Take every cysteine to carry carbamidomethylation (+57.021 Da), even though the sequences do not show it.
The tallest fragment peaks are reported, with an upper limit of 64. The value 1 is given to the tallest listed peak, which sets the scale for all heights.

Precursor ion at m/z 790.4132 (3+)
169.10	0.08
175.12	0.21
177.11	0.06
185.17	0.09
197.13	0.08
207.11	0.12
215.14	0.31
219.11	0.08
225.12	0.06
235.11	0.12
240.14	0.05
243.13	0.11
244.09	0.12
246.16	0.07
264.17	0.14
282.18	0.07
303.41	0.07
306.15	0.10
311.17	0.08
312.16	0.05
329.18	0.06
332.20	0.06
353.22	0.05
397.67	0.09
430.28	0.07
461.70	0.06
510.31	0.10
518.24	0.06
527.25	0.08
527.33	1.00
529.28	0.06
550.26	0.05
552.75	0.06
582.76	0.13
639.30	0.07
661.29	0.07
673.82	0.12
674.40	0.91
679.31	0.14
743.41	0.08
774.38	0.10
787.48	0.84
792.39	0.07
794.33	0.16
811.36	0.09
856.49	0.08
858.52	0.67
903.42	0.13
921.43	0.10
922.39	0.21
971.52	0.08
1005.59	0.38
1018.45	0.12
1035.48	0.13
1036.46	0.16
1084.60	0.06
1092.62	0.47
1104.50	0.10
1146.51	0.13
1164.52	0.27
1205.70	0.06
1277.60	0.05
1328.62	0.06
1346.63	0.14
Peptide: ELPDHSLEDQLSFALFPAIAR
Certainty: 99%
Modified residues: none; Elemental formula: C108H165N27O33; Theoretical neutral mass: 2368.2063 Da; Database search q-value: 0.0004; Source protein: Pyruvate carboxylase, subunit B (pycB, A0A0S4KV09); Protein's organism: Candidatus Nitrospira; Precursor neutral mass: 2368.218 Da; Order not shown by the fragments: E1-L2, P3-S6, A18-I19
Fragment assignments:
* 527.33 = y5
* 674.40 = y6
* 787.48 = y7
* 858.52 = y8
* 1092.62 = y10
* 1005.59 = y9
* 215.14 = a2
* 1164.52 = b10
* 175.12 = y1
* 1036.46 = b9
* 1346.63 = b12-H2O
* 264.17 = y5++
* 679.31 = b6
* 1146.51 = b10-H2O
* 903.42 = b8-H2O
* 582.76 = b10++
* 1018.45 = b9-H2O
* 207.11 = int. SF-CO
* 673.82 = b12-H2O++
* 244.09 = int. DQ
* 235.11 = int. SF
* 243.13 = b2
* 510.31 = y5-NH3
* 921.43 = b8
* 774.38 = b7-H2O
* 306.15 = int. SFA
* 219.11 = int. FA
* 169.10 = int. PA
* 311.17 = int. QLS-H2O
* 282.18 = int. PAI
* 792.39 = b7
* 639.30 = b11++
* 246.16 = y2
* 430.28 = y4
* 661.29 = b6-H2O
* 329.18 = int. QLS
* 1205.70 = y11
* 332.20 = int. FAL
* 225.12 = b2-H2O
* 1277.60 = b11
* 550.26 = int. PDHSL
* 353.22 = int. PAIA

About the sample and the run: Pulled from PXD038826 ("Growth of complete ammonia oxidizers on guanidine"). The sample analysed here came from Candidatus Nitrospira inopinata. The digest was prepared with trypsin. Instrument: Q Exactive HF; fragmentation: HCD.